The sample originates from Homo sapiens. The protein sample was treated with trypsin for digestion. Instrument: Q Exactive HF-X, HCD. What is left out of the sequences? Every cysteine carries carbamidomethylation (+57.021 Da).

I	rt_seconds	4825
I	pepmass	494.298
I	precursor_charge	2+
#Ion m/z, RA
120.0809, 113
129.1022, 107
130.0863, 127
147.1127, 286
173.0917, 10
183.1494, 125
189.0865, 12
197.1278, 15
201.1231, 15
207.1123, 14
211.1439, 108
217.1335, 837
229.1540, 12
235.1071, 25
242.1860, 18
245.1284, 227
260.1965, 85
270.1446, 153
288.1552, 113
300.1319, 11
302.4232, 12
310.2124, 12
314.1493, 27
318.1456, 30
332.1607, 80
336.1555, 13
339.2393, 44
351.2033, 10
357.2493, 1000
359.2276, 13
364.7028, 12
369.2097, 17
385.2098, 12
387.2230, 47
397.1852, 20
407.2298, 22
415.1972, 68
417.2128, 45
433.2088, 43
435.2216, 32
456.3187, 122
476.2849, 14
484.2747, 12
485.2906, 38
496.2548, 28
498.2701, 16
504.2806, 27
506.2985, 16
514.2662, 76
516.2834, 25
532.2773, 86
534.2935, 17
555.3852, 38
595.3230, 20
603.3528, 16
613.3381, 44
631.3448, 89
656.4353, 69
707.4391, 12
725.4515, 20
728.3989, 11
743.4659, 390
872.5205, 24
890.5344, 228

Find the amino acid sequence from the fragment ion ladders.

Precursor m/z = 494.298, charge = 2+, neutral mass = 986.581 Da.

y ions, from the C-terminus, starting at water plus a proton (19.018):
y1 147.1127: +128.0949 = K
y2 260.1965: +113.0838 = L/I
y3 357.2493: +97.0528 = P
y4 456.3187: +99.0694 = V
y5 555.3852: +99.0665 = V
y6 656.4353: +101.0501 = T
y7 743.4659: +87.0306 = S
y8 890.5344: +147.0685 = F
Delta (MH+ - last y): 97.05 = P

b-ion series, N-terminus onward, starting at 1.007 (a proton):
b2 245.1284: +244.1211 = a gap consistent with F + P, or L/I + M
b3 332.1607: +87.0323 = S
b4 433.2088: +101.0481 = T
b5 532.2773: +99.0685 = V
b6 631.3448: +99.0675 = V
b7 728.3989: +97.0541 = P
Last b ion to MH+ minus water: 241.18 = a gap consistent with K + L/I

The peptide in the match is PFSTVVPLK, at 986.580 Da by calculation. Note that the steps do not separate L from I.

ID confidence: 99%
Labelled peaks: [(357.2493, "y(3)"), (217.1335, "a(2)"), (743.4659, "y(7)"), (147.1127, "y(1)"), (890.5344, "y(8)"), (245.1284, "b(2)"), (270.1446, "internal STV-H2O"), (130.0863, "y(1)-NH3"), (183.1494, "internal PL-CO"), (456.3187, "y(4)"), (288.1552, "internal STV"), (120.0809, "Imm-F"), (211.1439, "internal PL"), (129.1022, "y(1)-H2O"), (631.3448, "b(6)"), (532.2773, "b(5)"), (260.1965, "y(2)"), (332.1607, "b(3)"), (514.2662, "b(5)-H2O"), (656.4353, "y(6)"), (415.1972, "b(4)-H2O"), (387.2230, "internal STVV"), (613.3381, "b(6)-H2O"), (339.2393, "y(3)-H2O"), (433.2088, "b(4)"), (485.2906, "parent-H2O(2+)"), (555.3852, "y(5)"), (435.2216, "internal FSTV"), (318.1456, "internal FST-H2O"), (314.1493, "b(3)-H2O"), (504.2806, "a(5)"), (235.1071, "internal FS"), (872.5205, "y(8)-H2O"), (725.4515, "y(7)-H2O"), (242.1860, "y(2)-H2O"), (603.3528, "a(6)"), (201.1231, "internal TV"), (197.1278, "internal VP"), (207.1123, "internal FS-CO"), (336.1555, "internal FST"), (189.0865, "internal ST"), (310.2124, "internal VPL"), (728.3989, "b(7)")]